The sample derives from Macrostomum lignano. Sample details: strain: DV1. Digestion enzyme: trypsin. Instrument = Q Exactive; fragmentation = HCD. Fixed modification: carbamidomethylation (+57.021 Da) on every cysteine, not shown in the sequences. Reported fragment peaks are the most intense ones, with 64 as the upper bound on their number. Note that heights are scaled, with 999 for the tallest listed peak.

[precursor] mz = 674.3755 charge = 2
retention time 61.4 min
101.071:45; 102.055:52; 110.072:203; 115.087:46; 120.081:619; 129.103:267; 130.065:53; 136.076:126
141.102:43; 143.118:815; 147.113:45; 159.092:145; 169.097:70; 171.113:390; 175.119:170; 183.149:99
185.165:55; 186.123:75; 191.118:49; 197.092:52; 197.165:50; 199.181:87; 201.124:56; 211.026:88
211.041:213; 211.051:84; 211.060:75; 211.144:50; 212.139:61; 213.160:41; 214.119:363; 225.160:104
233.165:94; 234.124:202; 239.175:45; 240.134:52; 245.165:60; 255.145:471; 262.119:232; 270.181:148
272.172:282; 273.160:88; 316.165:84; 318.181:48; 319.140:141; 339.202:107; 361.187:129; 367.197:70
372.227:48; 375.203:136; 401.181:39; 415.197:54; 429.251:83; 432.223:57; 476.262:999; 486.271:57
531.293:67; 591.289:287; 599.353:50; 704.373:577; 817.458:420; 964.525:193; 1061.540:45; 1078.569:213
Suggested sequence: GLVNFIIDGFPR
Estimated probability: 99%
Modifications: none
Calculated mass: 1346.7347 Da
Precursor mass error: +1.3 ppm
Matched intensity: 68%
Bonds covered: 9 of 11
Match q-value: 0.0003
Labelled peaks:
101.071:45 "unknown"; 102.055:52 "unknown"; 110.072:203 "unknown"; 115.087:46 "unknown"; 120.081:619 "imm(F)"; 129.103:267 "unknown"; 130.065:53 "unknown"; 136.076:126 "unknown"
141.102:43 "unknown"; 143.118:815 "a2"; 147.113:45 "unknown"; 159.092:145 "unknown"; 169.097:70 "unknown"; 171.113:390 "b2"; 175.119:170 "y1"; 183.149:99 "unknown"
185.165:55 "int LV-CO"; 186.123:75 "int VN-CO"; 191.118:49 "unknown"; 197.092:52 "unknown"; 197.165:50 "unknown"; 199.181:87 "unknown"; 201.124:56 "unknown"; 211.026:88 "unknown"
211.041:213 "unknown"; 211.051:84 "unknown"; 211.060:75 "unknown"; 211.144:50 "unknown"; 212.139:61 "unknown"; 213.160:41 "int LV"; 214.119:363 "int VN"; 225.160:104 "unknown"
233.165:94 "unknown"; 234.124:202 "int NF-CO"; 239.175:45 "unknown"; 240.134:52 "unknown"; 245.165:60 "unknown"; 255.145:471 "y2-NH3"; 262.119:232 "int NF"; 270.181:148 "b3"
272.172:282 "y2"; 273.160:88 "unknown"; 316.165:84 "unknown"; 318.181:48 "unknown"; 319.140:141 "unknown"; 339.202:107 "unknown"; 361.187:129 "int VNF"; 367.197:70 "b4-NH3"
372.227:48 "unknown"; 375.203:136 "int NFI"; 401.181:39 "unknown"; 415.197:54 "unknown"; 429.251:83 "unknown"; 432.223:57 "unknown"; 476.262:999 "y4"; 486.271:57 "unknown"
531.293:67 "b5"; 591.289:287 "y5"; 599.353:50 "unknown"; 704.373:577 "y6"; 817.458:420 "y7"; 964.525:193 "y8"; 1061.540:45 "y9-NH3"; 1078.569:213 "y9"